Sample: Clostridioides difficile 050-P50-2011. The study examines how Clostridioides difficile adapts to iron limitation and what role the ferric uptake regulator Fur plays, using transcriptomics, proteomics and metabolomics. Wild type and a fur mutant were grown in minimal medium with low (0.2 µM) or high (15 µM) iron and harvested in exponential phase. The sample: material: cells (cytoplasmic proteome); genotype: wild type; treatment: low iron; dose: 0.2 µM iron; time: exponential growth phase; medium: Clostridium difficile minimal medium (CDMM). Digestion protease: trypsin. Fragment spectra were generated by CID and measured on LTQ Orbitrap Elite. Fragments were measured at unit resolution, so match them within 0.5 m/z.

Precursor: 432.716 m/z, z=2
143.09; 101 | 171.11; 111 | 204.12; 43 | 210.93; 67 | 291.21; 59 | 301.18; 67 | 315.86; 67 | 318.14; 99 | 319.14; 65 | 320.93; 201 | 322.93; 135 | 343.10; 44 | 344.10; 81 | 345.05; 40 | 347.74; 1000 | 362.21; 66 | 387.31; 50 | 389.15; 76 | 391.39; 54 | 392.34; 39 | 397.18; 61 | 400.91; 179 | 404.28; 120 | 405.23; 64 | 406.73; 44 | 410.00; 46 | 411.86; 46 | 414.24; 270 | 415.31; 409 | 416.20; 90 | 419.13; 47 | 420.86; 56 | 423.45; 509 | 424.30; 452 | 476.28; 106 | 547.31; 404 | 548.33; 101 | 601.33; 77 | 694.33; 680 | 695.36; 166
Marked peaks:
m/z 204.12: y2+
m/z 291.21: y3+
m/z 362.21: y4+
m/z 476.28: y5+
m/z 547.31: y6+
m/z 694.33: y7+
m/z 347.74: y7++
m/z 404.28: y8++
m/z 171.11: b2+
m/z 318.14: b3+
m/z 389.15: b4+
m/z 344.10: y4-H2O+
m/z 143.09: a2+
m/z 423.45: precursor-H2O++
m/z 548.33: y6+ M+1
m/z 695.36: y7+ M+1
Suggested sequence: GLM(ox)ANASGK
Confidence in the match: 99%
Modified residues: oxidation on M3
Chemical formula: C34H61N11O13S
Calculated mass: 863.4171 Da
Explained intensity: 58%
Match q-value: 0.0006
Protein: DNA-directed RNA polymerase subunit beta' (rpoC, Q18CF3)
Position in protein: 721-729
Order not shown by the fragments: G8-K9